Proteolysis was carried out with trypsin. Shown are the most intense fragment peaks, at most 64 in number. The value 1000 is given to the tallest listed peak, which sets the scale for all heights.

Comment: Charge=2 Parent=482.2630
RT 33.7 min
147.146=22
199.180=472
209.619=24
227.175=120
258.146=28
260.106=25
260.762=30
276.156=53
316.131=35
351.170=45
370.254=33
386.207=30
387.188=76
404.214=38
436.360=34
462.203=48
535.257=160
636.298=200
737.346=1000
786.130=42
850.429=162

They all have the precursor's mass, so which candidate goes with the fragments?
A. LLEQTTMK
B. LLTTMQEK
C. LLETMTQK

B; LLTTMQEK.

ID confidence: almost certain, 99%
Ions assigned:
- y6, 737.346
- a2, 199.180
- y5, 636.298
- y7, 850.429
- y4, 535.257
- b2, 227.175
- y3-NH3, 387.188
- y2, 276.156
- TTMQ internal, 462.203
- y3, 404.214
- y3-H2O, 386.207
- y2-H2O, 258.146
- MQ internal, 260.106